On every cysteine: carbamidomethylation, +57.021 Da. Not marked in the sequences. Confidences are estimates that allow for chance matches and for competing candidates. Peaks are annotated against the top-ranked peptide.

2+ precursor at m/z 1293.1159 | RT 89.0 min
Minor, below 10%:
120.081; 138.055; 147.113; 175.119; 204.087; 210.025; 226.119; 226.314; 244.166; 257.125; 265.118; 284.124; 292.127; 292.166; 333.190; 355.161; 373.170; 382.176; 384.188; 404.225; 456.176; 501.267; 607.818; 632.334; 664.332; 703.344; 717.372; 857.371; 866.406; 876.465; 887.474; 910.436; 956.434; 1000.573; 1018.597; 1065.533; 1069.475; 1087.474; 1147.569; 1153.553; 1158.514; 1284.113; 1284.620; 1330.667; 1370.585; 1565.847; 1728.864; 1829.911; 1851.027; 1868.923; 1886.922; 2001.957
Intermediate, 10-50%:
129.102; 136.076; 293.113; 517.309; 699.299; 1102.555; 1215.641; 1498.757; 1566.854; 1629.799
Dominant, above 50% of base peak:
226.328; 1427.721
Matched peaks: y1 +R 175.119 | y3 +GT 333.190 | y4 +A 404.225 | y5 +L 517.309 | y6 +D 632.334 | y8 +ML 876.465 | y10 +PE 1102.555 | y11 +L 1215.641 | y12 +D 1330.667 | y13 +P 1427.721 | y14 +A 1498.757 | y15 +M 1629.799 | y16 +V 1728.864 | y17 +T 1829.911 | y18 +G 1886.922 | y19 +N[+0.9840] 2001.957 | y20^2 +K 1065.533 | b2 +EY 293.113 | b3 +Y 456.176 | b5 +KN[+0.9840] 699.299 | b7 +GT 857.371 | b8 +V 956.434 | b9 +M 1087.474 | b10 +A 1158.514 | b12 +PD 1370.585 | y18-H2O 1868.923 | b9-H2O 1069.475 | a2 265.118 | precursor-H2O^2 1284.113 | int APD 284.124 | int YK 292.166 | int N[+0.9840]GTV 373.170 | immonium Y 136.076 | precursor-H2O^2 13C 1284.620
Call: EYYKN[+0.9840]GTVMAPDLPEMLDLAGTR
P(correct): 99%
Theoretical neutral mass: 2584.2189 Da | Mass error: -0.6 ppm | Neutral mass: 2584.217 Da | Stretches of unproven order: E1-Y2, P14-E15, M16-L17, G21-T22

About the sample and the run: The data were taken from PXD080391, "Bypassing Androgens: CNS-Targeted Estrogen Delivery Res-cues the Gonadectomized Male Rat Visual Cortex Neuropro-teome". In terms of species, the sample is from Rattus norvegicus. Conditions of this sample: strain: Brown Norway; material: visual cortex; treatment: orchiectomy. Enzyme: trypsin. Recorded on Orbitrap Exploris 480.